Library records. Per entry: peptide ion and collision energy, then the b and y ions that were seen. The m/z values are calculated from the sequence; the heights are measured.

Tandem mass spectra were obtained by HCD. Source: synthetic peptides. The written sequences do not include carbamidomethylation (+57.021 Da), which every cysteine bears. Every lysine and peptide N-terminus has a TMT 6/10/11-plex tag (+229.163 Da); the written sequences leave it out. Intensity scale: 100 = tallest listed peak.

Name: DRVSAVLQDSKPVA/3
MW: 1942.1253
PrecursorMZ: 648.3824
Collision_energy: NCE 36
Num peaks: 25
189.123 5 y(2)
251.153 10 b(2)^2
286.176 55 y(3)
344.203 6 b(4)^2
345.197 11 b(1)
379.722 20 b(5)^2
429.256 50 b(6)^2
485.798 48 b(7)^2
501.298 3 b(2)
549.827 50 b(8)^2
607.341 100 b(9)^2
643.434 12 y(4)
650.857 17 b(10)^2
687.399 2 b(4)
730.466 46 y(5)
758.436 9 b(5)
799.975 5 y(13)^2
829.486 61 b(11)^2
845.493 40 y(6)
857.504 24 b(6)
970.588 15 b(7)
973.552 19 y(7)
1086.636 6 y(8)
1213.674 9 b(9)
1300.706 4 b(10)

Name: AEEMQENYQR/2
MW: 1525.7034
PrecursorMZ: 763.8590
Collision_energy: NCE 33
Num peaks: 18
175.119 100 y(1)
301.207 53 b(1)
303.178 17 y(2)
430.250 63 b(2)
466.241 17 y(3)
559.292 74 b(3)
580.284 74 y(4)
690.333 58 b(4)
709.326 18 y(5)
818.392 54 b(5)
837.385 19 y(6)
947.434 56 b(6)
968.425 38 y(7)
1061.477 49 b(7)
1097.468 33 y(8)
1224.540 26 b(8)
1226.511 30 y(9)
1352.599 19 b(9)

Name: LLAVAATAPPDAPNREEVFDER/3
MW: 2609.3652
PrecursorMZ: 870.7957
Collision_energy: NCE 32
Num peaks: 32
175.119 17 y(1)
304.162 100 y(2)
343.254 20 b(1)
419.188 1 y(3)
456.338 16 b(2)
527.375 21 b(3)
566.257 1 y(4)
626.444 20 b(4)
645.807 3 y(10)^2
665.325 3 y(5)
681.326 87 y(11)^2
697.481 15 b(5)
768.518 12 b(6)
794.368 2 y(6)
835.892 10 y(14)^2
869.566 11 b(7)
909.010 1 b(16)^2
921.935 4 y(16)^2
923.411 1 y(7)
940.603 12 b(8)
957.453 6 y(17)^2
973.531 3 b(17)^2
992.972 11 y(18)^2
1023.065 1 b(18)^2
1042.506 8 y(19)^2
1078.024 9 y(20)^2
1096.599 1 b(19)^2
1134.566 10 y(21)^2
1154.113 31 b(20)^2
1218.634 3 b(21)^2
1249.735 7 b(11)
1361.644 2 y(11)

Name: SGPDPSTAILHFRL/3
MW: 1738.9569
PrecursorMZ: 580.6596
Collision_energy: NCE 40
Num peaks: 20
286.669 9 y(4)^2
288.203 4 y(2)
317.202 5 b(1)
343.211 2 y(5)^2
374.224 21 b(2)
435.271 12 y(3)
471.276 1 b(3)
572.330 28 y(4)
586.303 100 b(4)
683.356 2 b(5)
685.414 24 y(5)
770.388 4 b(6)
798.498 9 y(6)
869.536 8 y(7)
871.436 3 b(7)
942.473 4 b(8)
970.583 5 y(8)
1055.557 1 b(9)
1057.615 3 y(9)
1154.668 1 y(10)